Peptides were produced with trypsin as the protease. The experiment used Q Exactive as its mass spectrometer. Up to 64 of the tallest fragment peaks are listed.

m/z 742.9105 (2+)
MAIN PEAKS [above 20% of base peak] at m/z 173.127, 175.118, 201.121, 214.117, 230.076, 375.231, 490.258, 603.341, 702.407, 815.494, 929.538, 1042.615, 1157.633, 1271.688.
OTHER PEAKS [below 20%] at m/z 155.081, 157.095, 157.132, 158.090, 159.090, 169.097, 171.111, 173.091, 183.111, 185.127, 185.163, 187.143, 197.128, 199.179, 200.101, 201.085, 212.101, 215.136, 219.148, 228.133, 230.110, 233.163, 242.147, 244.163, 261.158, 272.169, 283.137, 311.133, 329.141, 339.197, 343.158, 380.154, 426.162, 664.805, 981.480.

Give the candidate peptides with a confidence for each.
GGVNDLNLVIDSIR
Reliability: 0.90

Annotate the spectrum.
702.41 = y6; 929.54 = y8; 175.12 = y1; 815.49 = y7; 375.23 = y3; 603.34 = y5; 201.12 = SI internal; 1042.62 = y9; 230.08 = ND internal; 173.13 = SI-CO internal; 1157.63 = y10; 1271.69 = y11; 214.12 = b3; 490.26 = y4; 228.13 = LN internal; 343.16 = NDL internal; 329.14 = VND internal; 426.16 = b5-NH3; 183.11 = SI-H2O internal; 311.13 = b4-NH3; 158.09 = y1-NH3; 157.10 = GV internal

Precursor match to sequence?
Compared with the calculated m/z (742.9070), the error amounts to +4.7 ppm.

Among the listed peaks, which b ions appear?
b3.